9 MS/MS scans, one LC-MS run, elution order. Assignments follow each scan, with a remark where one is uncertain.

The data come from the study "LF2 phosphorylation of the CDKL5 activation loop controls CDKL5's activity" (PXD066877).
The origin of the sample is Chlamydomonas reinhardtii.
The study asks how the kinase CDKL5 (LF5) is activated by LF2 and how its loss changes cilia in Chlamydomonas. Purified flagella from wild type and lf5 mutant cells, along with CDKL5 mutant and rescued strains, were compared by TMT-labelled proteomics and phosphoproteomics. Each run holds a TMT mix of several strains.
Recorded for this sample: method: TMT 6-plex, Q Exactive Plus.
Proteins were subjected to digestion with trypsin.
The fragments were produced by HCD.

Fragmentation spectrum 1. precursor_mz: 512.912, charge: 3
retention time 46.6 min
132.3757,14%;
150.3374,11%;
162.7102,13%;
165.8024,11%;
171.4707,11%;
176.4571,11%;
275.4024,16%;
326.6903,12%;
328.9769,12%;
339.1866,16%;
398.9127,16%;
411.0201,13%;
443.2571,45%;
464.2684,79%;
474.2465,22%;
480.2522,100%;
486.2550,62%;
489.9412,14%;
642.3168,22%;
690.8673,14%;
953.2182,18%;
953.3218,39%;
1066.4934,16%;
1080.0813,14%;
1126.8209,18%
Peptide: not identified
Neutral mass: 1535.714 Da

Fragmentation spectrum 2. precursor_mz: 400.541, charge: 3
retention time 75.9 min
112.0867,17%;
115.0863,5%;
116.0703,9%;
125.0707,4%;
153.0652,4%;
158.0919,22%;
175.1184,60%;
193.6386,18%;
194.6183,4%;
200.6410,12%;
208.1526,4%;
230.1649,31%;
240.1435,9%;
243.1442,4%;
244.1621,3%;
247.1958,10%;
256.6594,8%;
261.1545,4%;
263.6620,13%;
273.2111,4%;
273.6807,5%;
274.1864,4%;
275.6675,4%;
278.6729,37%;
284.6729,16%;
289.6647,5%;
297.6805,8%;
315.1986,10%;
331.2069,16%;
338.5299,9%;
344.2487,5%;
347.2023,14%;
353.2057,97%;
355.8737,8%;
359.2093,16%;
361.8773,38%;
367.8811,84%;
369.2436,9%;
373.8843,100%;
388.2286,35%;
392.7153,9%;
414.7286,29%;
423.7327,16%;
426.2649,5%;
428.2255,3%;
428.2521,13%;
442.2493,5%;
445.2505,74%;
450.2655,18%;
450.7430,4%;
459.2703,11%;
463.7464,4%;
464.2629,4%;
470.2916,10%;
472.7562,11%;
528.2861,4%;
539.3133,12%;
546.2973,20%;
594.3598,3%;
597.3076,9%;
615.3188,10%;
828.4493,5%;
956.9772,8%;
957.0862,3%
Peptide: [TMT6plex]-RTS[Phospho]TGGGVR (98%)
Bonds covered: 8 of 8
Neutral mass: 1198.601 Da
Peaks accounted for: y1 = 175.1184, y2 = 274.1864, y3 = 331.2069, y4 = 388.2286, y4²⁺ = 194.6183, y5 = 445.2505, y6 = 546.2973, b1²⁺ = 193.6386, b2²⁺ = 244.1621, y1-NH3 = 158.0919, y5-NH3 = 428.2255, y6-H2O = 528.2861, y7-H3PO4 = 615.3188, b2-NH3 = 470.2916, b3-H3PO4²⁺ = 278.6729, b7-H3PO4 = 828.4493, b7-H3PO4²⁺ = 414.7286, b8-H3PO4²⁺ = 464.2629, p-H3PO4³⁺ = 367.8811, Imm-R-NH3 = 112.0867

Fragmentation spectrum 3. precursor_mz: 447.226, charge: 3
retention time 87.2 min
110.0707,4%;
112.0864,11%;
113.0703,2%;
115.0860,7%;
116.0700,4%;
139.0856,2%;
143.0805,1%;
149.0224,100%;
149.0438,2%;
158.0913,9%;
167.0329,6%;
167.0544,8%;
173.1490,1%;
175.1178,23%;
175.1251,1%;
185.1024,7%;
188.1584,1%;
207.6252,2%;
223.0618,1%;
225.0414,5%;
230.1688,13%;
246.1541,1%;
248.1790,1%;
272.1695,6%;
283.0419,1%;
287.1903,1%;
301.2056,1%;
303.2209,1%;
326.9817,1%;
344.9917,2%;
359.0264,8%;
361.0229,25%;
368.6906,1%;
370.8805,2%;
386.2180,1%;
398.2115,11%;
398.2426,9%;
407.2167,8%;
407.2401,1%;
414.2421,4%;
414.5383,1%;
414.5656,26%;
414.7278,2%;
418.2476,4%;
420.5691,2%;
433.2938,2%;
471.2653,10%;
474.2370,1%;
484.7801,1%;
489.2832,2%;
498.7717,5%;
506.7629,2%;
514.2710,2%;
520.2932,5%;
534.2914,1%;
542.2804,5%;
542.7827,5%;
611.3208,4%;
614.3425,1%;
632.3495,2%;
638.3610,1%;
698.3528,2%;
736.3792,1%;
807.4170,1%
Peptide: [TMT6plex]-TSAGS[Phospho]RGPAAR (50%)
Neutral mass: 1338.656 Da
Peaks accounted for: y1 = 175.1178, y2 = 246.1541, y4 = 414.2421, y4²⁺ = 207.6252, y5 = 471.2653, b2 = 418.2476, b3 = 489.2832, y1-NH3 = 158.0913, b6-H3PO4²⁺ = 386.2180, b7-H3PO4²⁺ = 414.7278, b9-H3PO4²⁺ = 498.7717, b10-H3PO4²⁺ = 534.2914, a1 = 303.2209, p-H3PO4³⁺ = 414.5656, Imm-R-NH3 = 112.0864, whole tag = 230.1688

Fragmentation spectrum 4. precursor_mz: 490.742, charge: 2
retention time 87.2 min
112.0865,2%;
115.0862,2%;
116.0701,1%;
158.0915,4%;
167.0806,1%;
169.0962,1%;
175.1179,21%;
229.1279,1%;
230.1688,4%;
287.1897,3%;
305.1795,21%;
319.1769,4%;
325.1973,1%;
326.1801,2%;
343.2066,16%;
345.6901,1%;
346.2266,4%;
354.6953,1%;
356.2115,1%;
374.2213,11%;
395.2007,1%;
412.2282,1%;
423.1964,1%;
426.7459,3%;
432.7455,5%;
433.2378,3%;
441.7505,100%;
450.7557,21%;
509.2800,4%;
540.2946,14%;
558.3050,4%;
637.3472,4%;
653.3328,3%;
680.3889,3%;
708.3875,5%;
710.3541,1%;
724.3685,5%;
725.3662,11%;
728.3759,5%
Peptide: [TMT6plex]-GSPS[Phospho]PAR (90%)
Bonds covered: 4 of 6
Neutral mass: 979.469 Da
Peaks accounted for: y1 = 175.1179, y3 = 343.2066, b1 = 287.1897, b2 = 374.2213, y1-NH3 = 158.0915, y2-NH3 = 229.1279, y3-H2O = 325.1973, y3-NH3 = 326.1801, y4-H3PO4 = 412.2282, y5-H3PO4 = 509.2800, b2-H2O = 356.2115, b4-H3PO4 = 540.2946, b5-H3PO4 = 637.3472, b6-H3PO4 = 708.3875, a2 = 346.2266, p-H3PO4²⁺ = 441.7505, int PA = 169.0962, Imm-R-NH3 = 112.0865, whole tag = 230.1688

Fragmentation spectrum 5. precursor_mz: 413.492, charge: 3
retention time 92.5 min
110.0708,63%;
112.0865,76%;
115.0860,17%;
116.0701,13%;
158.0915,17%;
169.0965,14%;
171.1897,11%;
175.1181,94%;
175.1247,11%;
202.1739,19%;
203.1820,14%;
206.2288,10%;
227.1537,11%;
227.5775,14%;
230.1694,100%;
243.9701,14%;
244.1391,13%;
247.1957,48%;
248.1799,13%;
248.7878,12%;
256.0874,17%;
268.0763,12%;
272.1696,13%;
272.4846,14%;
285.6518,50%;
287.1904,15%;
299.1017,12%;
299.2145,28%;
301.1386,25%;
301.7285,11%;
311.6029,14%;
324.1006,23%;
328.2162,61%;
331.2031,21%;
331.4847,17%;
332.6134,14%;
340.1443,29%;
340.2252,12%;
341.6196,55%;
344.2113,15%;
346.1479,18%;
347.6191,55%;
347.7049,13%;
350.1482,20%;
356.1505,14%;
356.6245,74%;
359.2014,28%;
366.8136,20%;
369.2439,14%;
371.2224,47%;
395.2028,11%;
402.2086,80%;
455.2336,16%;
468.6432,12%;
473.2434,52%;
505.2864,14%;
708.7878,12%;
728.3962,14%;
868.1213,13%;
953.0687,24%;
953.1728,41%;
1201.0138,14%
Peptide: no confident match
Neutral mass: 1237.454 Da

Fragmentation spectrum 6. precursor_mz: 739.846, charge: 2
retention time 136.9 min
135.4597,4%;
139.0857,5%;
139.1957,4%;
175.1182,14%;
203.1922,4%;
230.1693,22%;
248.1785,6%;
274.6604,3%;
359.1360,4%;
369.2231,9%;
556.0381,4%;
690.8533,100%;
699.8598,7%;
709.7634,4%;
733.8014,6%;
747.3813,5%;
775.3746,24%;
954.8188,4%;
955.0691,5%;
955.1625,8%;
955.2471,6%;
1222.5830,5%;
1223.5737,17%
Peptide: unassigned
Neutral mass: 1477.677 Da

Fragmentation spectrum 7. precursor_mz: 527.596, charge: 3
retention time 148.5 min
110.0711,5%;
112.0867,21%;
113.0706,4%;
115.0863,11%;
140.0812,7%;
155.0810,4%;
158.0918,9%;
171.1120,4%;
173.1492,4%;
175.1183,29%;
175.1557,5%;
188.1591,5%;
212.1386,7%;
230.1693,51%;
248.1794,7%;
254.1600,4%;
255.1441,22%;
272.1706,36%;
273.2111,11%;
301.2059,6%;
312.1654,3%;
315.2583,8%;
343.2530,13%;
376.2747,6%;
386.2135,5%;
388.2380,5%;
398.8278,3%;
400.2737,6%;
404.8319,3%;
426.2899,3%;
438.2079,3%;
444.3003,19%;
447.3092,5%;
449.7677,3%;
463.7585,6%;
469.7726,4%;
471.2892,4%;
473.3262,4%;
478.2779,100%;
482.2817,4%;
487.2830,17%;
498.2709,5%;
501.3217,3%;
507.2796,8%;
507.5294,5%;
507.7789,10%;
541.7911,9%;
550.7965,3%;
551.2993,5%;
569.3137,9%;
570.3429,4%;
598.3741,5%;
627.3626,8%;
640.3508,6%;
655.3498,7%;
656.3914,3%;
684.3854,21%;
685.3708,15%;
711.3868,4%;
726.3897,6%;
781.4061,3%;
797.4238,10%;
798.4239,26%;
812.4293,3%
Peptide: [TMT6plex]-AIGDAAS[Phospho]GM[Oxidation]PIPR (25%) / [TMT6plex]-LTAAT[Phospho]EQPSTPR (10%)
The evidence is split between these peptides.
Neutral mass: 1579.766 Da
Peaks accounted for (best match): y1 = 175.1183, y2 = 272.1706, b1 = 301.2059, y1-NH3 = 158.0918, y2-H2O = 254.1600, y2-NH3 = 255.1441, b7-H3PO4 = 797.4238, a1 = 273.2111, Imm-R-NH3 = 112.0867, whole tag = 230.1693

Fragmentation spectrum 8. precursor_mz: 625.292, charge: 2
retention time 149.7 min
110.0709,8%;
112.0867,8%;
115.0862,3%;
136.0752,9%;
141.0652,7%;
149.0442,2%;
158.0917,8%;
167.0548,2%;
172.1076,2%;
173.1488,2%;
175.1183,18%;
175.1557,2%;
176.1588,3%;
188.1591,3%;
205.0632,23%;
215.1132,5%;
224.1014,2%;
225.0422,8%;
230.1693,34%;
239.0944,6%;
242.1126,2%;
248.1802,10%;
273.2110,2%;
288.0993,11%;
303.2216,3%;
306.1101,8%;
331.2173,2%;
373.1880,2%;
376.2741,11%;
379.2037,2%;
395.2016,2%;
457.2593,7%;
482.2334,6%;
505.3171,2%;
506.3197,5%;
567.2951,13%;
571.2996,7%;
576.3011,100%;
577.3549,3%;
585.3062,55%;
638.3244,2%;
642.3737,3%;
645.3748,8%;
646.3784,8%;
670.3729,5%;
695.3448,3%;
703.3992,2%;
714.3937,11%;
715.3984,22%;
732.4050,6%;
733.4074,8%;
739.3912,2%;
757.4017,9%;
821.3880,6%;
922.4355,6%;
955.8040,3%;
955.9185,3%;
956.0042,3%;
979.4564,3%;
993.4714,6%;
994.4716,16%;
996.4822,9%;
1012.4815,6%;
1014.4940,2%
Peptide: [TMT6plex]-TGS[Phospho]GGVSYGR (95%)
Bonds covered: 6 of 9
Neutral mass: 1248.569 Da
Peaks accounted for: y1 = 175.1183, y3 = 395.2016, y4 = 482.2334, y6 = 638.3244, y7 = 695.3448, b1 = 331.2173, y1-NH3 = 158.0917, y2-NH3 = 215.1132, y9-H3PO4 = 821.3880, b3-H3PO4 = 457.2593, b5-H3PO4 = 571.2996, b6-H3PO4 = 670.3729, b7-H3PO4 = 757.4017, a1 = 303.2216, p-H3PO4²⁺ = 576.3011, Imm-R-NH3 = 112.0867, Imm-Y = 136.0752, whole tag = 230.1693

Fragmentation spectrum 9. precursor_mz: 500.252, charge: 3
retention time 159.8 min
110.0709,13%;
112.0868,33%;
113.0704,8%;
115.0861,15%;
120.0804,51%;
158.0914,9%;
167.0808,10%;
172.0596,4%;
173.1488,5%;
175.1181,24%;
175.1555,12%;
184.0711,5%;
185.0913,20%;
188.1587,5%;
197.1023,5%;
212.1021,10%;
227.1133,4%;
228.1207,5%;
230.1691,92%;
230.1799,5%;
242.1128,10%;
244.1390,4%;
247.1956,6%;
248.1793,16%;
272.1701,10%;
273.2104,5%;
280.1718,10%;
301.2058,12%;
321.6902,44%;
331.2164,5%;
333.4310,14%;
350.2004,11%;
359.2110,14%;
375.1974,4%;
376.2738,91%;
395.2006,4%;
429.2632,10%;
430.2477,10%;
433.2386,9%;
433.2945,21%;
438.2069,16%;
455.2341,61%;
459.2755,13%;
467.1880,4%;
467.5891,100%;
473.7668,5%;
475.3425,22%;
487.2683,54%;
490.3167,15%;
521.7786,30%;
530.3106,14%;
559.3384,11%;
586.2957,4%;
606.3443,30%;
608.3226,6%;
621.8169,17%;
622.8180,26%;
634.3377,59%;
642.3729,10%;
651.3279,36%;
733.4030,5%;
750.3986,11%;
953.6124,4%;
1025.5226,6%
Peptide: [TMT6plex]-EAGFVGRPNS[Phospho]R (90%)
Bonds covered: 7 of 10
Neutral mass: 1497.734 Da
Peaks accounted for: y1 = 175.1181, b1 = 359.2110, b2 = 430.2477, b3 = 487.2683, b4 = 634.3377, b5 = 733.4030, b7²⁺ = 473.7668, y1-NH3 = 158.0914, y2-H3PO4 = 244.1390, y4-H3PO4 = 455.2341, y4-H3PO4²⁺ = 228.1207, y10-H3PO4²⁺ = 521.7786, a1 = 331.2164, a3 = 459.2755, a4 = 606.3443, p-H3PO4³⁺ = 467.5891, Imm-R-NH3 = 112.0868, Imm-F = 120.0804, whole tag = 230.1691